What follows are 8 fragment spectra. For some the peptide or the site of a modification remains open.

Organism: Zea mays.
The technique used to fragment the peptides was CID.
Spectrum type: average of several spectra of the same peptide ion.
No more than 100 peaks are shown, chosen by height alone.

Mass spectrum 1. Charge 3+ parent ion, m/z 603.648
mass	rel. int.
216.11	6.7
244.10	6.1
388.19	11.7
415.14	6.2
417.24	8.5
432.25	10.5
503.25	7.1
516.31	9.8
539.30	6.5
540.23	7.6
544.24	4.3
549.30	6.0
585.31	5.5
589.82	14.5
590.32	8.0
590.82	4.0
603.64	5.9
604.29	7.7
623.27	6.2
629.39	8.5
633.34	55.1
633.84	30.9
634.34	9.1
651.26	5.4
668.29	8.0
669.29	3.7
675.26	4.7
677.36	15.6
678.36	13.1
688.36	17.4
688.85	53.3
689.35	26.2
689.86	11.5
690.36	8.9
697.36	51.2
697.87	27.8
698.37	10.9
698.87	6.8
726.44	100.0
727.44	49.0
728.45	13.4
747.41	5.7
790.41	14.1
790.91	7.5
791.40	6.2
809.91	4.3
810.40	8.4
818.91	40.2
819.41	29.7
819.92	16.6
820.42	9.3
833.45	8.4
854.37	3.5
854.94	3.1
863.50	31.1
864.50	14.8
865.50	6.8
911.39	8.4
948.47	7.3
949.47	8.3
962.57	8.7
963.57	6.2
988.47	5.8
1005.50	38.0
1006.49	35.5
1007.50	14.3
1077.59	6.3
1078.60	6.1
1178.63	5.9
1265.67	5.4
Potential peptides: {"TAGWQSTDVHPLVIER": "very strong, 99%"}
Elemental formula: C80H125N23O25; Order not fixed by the main ion series: T1-A2, I14-R16
Labelled peaks:
y3 +IER	417.24
y4 +V	516.31
y5 +L	629.39
y6 +P	726.44
y7 +H	863.50
y7²⁺	432.25
y8 +V	962.57
y9 +D	1077.59
y9²⁺	539.30
y10 +T	1178.63
y10²⁺	589.82
y11 +S	1265.67
y11²⁺	633.34
y12²⁺ +Q	697.36
y13²⁺ +W	790.41
y14²⁺ +G	818.91
b5	544.24
y12-H2O²⁺	688.36
y12-NH3²⁺	688.85
y14-H2O²⁺	809.91
y14-NH3²⁺	810.40
p³⁺	603.64
internal-GW-CO	216.11
internal-GW	244.10
y10²⁺ M+1	590.32
y10²⁺ M+2	590.82
y11²⁺ M+1	633.84
y11²⁺ M+2	634.34
y12-NH3²⁺ M+1	689.35
y12-NH3²⁺ M+2	689.86
y12-NH3²⁺ M+3	690.36
y12²⁺ M+1	697.87
y12²⁺ M+2	698.37
y12²⁺ M+3	698.87
y6 M+1	727.44
y6 M+2	728.45
y13²⁺ M+1	790.91
y13²⁺ M+2	791.40
y14²⁺ M+1	819.41
y14²⁺ M+2	819.92
y14²⁺ M+3	820.42
y7 M+1	864.50
y7 M+2	865.50
y8 M+1	963.57
y9 M+1	1078.60

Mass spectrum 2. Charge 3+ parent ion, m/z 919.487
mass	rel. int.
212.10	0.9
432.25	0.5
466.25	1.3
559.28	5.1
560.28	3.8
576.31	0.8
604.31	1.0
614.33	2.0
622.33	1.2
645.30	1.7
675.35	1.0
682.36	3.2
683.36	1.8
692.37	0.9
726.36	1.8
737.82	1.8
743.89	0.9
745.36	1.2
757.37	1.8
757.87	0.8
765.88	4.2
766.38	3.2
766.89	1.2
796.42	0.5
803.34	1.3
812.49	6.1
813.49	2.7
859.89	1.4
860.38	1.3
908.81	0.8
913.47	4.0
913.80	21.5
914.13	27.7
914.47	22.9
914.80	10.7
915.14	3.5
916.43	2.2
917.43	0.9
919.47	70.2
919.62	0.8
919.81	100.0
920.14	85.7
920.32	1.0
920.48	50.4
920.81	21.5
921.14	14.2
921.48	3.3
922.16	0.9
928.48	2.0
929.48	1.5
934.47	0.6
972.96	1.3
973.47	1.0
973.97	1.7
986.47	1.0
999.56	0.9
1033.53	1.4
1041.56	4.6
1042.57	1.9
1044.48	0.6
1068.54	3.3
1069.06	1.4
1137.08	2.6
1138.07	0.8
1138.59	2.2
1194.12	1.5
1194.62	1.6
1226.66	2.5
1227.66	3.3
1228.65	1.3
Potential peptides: {"QELLHANQIFAQHPMWPVIAVTGR": "strong, 90%"}
Elemental formula: C126H194N36O32S; Order not fixed by the main ion series: Q1-L4, N7-Q8, I9-Q12, P14-W16, P17-A20, V21-R24
Labelled peaks:
y4	432.25
y8	812.49
y11 +PMW	1226.66
y12²⁺ +H	682.36
y19²⁺	1068.54
y20²⁺ +H	1137.08
b6	692.37
b8 +NQ	934.47
b13²⁺	765.88
b16²⁺ +PMW	972.96
b4-H2O	466.25
b5-NH3	604.31
b6-NH3	675.35
b13-NH3²⁺	757.37
p-H2O³⁺	913.47
p-NH3³⁺	913.80
p³⁺	919.47
b13-NH3²⁺ M+1	757.87
b13²⁺ M+1	766.38
b13²⁺ M+2	766.89
y8 M+1	813.49
p-NH3³⁺ M+1	914.13
p-NH3³⁺ M+2	914.47
p-NH3³⁺ M+3	914.80
p³⁺ M+1	919.81
p³⁺ M+2	920.14
p³⁺ M+3	920.48
b16²⁺ M+1	973.47
b16²⁺ M+2	973.97
y19²⁺ M+1	1069.06
y11 M+1	1227.66
y11 M+2	1228.65

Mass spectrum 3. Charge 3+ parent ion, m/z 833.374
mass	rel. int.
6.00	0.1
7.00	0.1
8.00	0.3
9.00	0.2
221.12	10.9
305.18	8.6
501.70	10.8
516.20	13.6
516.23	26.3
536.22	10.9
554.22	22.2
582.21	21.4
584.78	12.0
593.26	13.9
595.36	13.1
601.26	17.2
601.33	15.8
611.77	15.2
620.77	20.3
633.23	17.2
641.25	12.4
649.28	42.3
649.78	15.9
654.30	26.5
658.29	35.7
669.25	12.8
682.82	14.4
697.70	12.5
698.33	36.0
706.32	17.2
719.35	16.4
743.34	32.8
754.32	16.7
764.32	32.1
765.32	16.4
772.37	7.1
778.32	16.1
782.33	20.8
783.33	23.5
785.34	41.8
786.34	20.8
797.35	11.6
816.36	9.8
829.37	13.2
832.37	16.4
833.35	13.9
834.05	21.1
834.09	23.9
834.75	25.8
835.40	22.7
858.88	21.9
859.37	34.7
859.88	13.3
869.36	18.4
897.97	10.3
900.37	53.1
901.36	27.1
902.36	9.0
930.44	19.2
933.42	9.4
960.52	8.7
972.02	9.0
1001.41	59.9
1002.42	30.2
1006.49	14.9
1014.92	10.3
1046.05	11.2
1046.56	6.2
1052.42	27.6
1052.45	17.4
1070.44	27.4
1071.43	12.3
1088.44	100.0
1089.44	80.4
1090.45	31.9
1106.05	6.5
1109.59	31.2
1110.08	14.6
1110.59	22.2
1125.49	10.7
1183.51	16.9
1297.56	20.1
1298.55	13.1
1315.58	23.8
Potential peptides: {"TFSDMSISGSGLGGLSTDMDSFASK": "very strong, 99%"}
Elemental formula: C104H164N26O41S2; Order not fixed by the main ion series: T1-F2, S3-M5, G9-S10, D20-F22, A23-K25
Labelled peaks:
y3 +ASK	305.18
y6 +DSF	654.30
y7 +M	785.34
y8 +D	900.37
y9 +T	1001.41
y10 +S	1088.44
y11²⁺ +L	601.26
y13 +GG	1315.58
y13²⁺	658.29
y15²⁺ +GL	743.34
y18²⁺ +SGS	858.88
y23²⁺	1125.49
b5	582.21
b6 +S	669.25
b7 +I	782.33
b8 +S	869.36
b11 +GSG	1070.44
b12 +L	1183.51
b14 +GG	1297.56
y12-H2O²⁺	620.77
y13-H2O²⁺	649.28
y14-NH3²⁺	706.32
b7-H2O	764.32
b11-H2O	1052.42
a2	221.12
a5	554.22
a6	641.25
y13-H2O²⁺ M+1	649.78
b7-H2O M+1	765.32
y7 M+1	786.34
y18²⁺ M+1	859.37
y18²⁺ M+2	859.88
y8 M+1	901.36
y8 M+2	902.36
y9 M+1	1002.42
b11 M+1	1071.43
y10 M+1	1089.44
y10 M+2	1090.45
b14 M+1	1298.55

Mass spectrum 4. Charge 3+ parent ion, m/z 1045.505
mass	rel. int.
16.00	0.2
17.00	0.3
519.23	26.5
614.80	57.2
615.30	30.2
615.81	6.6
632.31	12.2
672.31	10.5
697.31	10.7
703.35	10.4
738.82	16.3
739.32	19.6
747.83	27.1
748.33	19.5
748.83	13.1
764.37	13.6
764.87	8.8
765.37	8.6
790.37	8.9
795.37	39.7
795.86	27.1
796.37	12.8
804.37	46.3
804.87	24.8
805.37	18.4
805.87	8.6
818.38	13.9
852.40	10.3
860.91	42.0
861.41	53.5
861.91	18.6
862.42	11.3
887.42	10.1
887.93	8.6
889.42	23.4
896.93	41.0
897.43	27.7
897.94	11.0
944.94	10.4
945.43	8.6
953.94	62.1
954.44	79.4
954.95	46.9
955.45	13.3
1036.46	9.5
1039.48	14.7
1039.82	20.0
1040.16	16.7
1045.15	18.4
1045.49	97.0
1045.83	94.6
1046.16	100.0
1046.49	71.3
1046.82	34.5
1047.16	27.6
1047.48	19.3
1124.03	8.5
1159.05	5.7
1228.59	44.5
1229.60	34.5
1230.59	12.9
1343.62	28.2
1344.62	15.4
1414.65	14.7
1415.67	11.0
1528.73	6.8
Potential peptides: {"SQDVHTN(+0.98)GPVLDETILADPEIADAIENEK": "moderate, 80%", "SQ(+0.98)DVHTNGPVLDETILADPEIADAIENEK": "very weak, 5%"}
The doubt is over which residue is modified.
Labelled peaks, taking the likeliest candidate:
y4	519.23
y5 +I	632.31
y6 +A	703.35
y7 +D	818.38
y8 +A	889.42
y11 +PEI	1228.59
y11²⁺	614.80
y12 +D	1343.62
y12²⁺	672.31
y13 +A	1414.65
y14²⁺ +L	764.37
b10	1036.46
b13²⁺ +LDE	697.31
b14²⁺ +T	747.83
b15²⁺ +I	804.37
b16²⁺ +L	860.91
b18²⁺ +AD	953.94
b22²⁺	1159.05
b14-H2O²⁺	738.82
b14-NH3²⁺	739.32
b15-H2O²⁺	795.37
b16-NH3²⁺	852.40
b17-H2O²⁺	887.42
b18-H2O²⁺	944.94
p-H2O³⁺	1039.48
p³⁺	1045.49
y11²⁺ M+1	615.30
y11²⁺ M+2	615.81
b14²⁺ M+1	748.33
b14²⁺ M+2	748.83
y14²⁺ M+1	764.87
y14²⁺ M+2	765.37
b15-H2O²⁺ M+1	795.86
b15-H2O²⁺ M+2	796.37
b15²⁺ M+1	804.87
b15²⁺ M+2	805.37
b15²⁺ M+3	805.87
b16²⁺ M+1	861.41
b16²⁺ M+2	861.91
b16²⁺ M+3	862.42
b17-H2O²⁺ M+1	887.93
b18-H2O²⁺ M+1	945.43
b18²⁺ M+1	954.44
b18²⁺ M+2	954.95
b18²⁺ M+3	955.45
p-H2O³⁺ M+1	1039.82
p-H2O³⁺ M+2	1040.16
p³⁺ M+1	1045.83
p³⁺ M+2	1046.16
p³⁺ M+3	1046.49
y11 M+1	1229.60
y11 M+2	1230.59
y12 M+1	1344.62
y13 M+1	1415.67

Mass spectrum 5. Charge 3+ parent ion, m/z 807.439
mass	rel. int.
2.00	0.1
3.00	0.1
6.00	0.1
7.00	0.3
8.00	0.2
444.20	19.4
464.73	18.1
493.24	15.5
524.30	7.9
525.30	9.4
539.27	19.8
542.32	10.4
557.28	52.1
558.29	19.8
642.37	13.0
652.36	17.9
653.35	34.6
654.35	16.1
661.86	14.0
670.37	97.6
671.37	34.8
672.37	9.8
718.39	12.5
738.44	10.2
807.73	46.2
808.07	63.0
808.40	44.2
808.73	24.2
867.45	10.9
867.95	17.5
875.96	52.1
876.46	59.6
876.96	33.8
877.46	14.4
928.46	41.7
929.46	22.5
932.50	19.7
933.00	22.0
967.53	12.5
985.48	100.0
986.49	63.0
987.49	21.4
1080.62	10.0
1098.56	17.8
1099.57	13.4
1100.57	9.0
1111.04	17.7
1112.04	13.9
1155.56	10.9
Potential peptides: {"SLQDLLPSIINQLGPDNLDNLK": "strong, 90%"}
Elemental formula: C106H178N28O36; Order not fixed by the main ion series: S1-D4, P7-I9, N11-Q12, P15-K22
Labelled peaks:
y8	928.46
y8²⁺	464.73
y9 +G	985.48
y9²⁺	493.24
y10 +L	1098.56
y16²⁺	875.96
y17²⁺ +L	932.50
b4	444.20
b5 +L	557.28
b6 +L	670.37
b9 +PSI	967.53
b10 +I	1080.62
y16-NH3²⁺	867.45
b5-H2O	539.27
b6-H2O	652.36
a6	642.37
internal-PSIIN	525.30
internal-PSIINQ	653.35
b5 M+1	558.29
internal-PSIINQ M+1	654.35
b6 M+1	671.37
b6 M+2	672.37
y16-NH3²⁺ M+1	867.95
y16²⁺ M+1	876.46
y16²⁺ M+2	876.96
y16²⁺ M+3	877.46
y8 M+1	929.46
y17²⁺ M+1	933.00
y9 M+1	986.49
y9 M+2	987.49
y10 M+1	1099.57
y10 M+2	1100.57

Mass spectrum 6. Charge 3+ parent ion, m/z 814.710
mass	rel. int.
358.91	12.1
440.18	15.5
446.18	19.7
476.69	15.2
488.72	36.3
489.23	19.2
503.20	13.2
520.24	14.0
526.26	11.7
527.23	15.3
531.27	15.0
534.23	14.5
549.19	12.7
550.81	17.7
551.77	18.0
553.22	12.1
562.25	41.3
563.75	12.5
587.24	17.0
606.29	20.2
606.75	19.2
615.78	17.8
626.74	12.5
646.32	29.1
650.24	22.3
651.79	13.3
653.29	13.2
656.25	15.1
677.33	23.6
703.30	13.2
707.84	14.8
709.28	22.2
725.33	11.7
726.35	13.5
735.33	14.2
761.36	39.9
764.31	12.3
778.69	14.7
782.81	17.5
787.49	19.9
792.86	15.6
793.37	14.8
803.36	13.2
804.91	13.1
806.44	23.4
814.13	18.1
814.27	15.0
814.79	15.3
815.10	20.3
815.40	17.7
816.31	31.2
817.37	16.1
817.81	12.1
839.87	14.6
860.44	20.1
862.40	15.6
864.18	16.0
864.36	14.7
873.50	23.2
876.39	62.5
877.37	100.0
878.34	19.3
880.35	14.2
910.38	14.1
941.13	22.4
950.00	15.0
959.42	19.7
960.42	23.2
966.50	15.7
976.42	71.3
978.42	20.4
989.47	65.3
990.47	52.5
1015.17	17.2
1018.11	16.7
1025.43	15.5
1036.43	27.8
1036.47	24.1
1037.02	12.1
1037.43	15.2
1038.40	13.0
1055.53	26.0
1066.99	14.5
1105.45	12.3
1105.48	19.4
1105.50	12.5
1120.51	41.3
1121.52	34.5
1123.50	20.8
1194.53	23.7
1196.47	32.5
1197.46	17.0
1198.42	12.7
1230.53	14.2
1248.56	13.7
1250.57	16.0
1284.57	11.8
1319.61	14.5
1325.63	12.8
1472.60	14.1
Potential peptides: {"TM(+15.99)GATGDINVFAQMIDDAEGLEK": "strong, 90%"}
Elemental formula: C102H164N26O39S2; Order not fixed by the main ion series: T1-D7, I8-N9, A18-K23
Labelled peaks:
y6	646.32
y7 +D	761.36
y8 +D	876.39
y9 +I	989.47
y10 +M	1120.51
y11 +Q	1248.56
y12 +A	1319.61
b7	650.24
b9 +IN	877.37
b10 +V	976.42
b11 +F	1123.50
b12 +A	1194.53
y11-H2O	1230.53
y11-H2O²⁺	615.78
y12-NH3²⁺	651.79
y13-NH3²⁺	725.33
b10-NH3	959.42
b11-H2O	1105.50
p-CH4SO³⁺	793.37
b10-NH3 M+1	960.42
y9 M+1	990.47
y10 M+1	1121.52

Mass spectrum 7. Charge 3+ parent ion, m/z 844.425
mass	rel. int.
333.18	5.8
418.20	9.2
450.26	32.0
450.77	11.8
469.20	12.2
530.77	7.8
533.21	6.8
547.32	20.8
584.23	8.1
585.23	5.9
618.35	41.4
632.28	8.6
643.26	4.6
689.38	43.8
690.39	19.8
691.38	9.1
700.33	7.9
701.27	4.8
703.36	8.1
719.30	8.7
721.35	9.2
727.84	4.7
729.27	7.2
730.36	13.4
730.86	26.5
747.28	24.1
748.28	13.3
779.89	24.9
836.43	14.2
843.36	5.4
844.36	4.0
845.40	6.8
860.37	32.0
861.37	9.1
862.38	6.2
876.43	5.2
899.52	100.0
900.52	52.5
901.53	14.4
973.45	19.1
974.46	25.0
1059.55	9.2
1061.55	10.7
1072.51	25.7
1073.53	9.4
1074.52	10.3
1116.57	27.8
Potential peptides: {"TGFYDYIIVGGGTAGC(+57.02)PLAATLSAR": "very strong, 99%"}
Elemental formula: C113H175N29O35S; Order not fixed by the main ion series: T1-Y4, G10-A14, P17-L18, T21-L22, S23-R25
Labelled peaks:
y3 +SAR	333.18
y5 +TL	547.32
y6 +A	618.35
y7 +A	689.38
y9 +PL	899.52
y9²⁺	450.26
y10 +C(+57.02)	1059.55
y11 +G	1116.57
y16²⁺	730.36
y17²⁺ +V	779.89
y18²⁺ +I	836.43
b4	469.20
b5 +D	584.23
b6 +Y	747.28
b7 +I	860.37
b8 +I	973.45
b9 +V	1072.51
y16-H2O²⁺	721.35
b6-H2O	729.27
a6	719.30
y9²⁺ M+1	450.77
b5 M+1	585.23
y7 M+1	690.39
y7 M+2	691.38
b6 M+1	748.28
b7 M+1	861.37
b7 M+2	862.38
y9 M+1	900.52
y9 M+2	901.53
b9 M+1	1073.53
b9 M+2	1074.52

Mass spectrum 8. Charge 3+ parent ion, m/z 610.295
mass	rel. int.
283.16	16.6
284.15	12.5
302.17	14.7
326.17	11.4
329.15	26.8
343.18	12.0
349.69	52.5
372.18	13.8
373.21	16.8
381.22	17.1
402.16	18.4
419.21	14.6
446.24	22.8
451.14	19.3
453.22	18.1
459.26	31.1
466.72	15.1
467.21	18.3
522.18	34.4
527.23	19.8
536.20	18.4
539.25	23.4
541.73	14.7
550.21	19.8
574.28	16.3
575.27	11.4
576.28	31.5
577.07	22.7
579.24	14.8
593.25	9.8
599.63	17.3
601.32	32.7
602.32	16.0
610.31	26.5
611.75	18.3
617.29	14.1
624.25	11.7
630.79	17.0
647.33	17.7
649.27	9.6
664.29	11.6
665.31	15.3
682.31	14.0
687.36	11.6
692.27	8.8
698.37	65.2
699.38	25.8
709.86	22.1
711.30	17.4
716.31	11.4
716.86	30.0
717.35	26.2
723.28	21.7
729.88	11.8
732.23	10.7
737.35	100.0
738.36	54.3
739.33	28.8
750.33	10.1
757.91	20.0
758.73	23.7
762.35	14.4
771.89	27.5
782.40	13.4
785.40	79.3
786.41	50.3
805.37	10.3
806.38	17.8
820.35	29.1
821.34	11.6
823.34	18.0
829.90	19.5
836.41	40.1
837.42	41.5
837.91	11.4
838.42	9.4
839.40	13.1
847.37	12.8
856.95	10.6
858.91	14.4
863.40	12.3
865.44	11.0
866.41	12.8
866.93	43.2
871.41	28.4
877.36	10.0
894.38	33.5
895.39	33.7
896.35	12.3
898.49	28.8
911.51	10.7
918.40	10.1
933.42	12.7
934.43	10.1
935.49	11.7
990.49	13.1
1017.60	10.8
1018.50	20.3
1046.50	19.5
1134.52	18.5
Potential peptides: {"TSLAAN(+0.98)GYDVVYDINGR": "strong, 90%"}
Elemental formula: C79H121N21O29; Order not fixed by the main ion series: T1-L3, A5-D9, I14-R17
Labelled peaks:
y4	459.26
y5 +D	574.28
y6 +Y	737.35
y7 +V	836.41
y8 +V	935.49
b3 +TSL	302.17
b4 +A	373.21
b9	894.38
y3-NH3	329.15
b3-H2O	284.15
b8-NH3	762.35
b9-NH3	877.36
y6 M+1	738.36
y7 M+1	837.42
y7 M+2	838.42
b9 M+1	895.39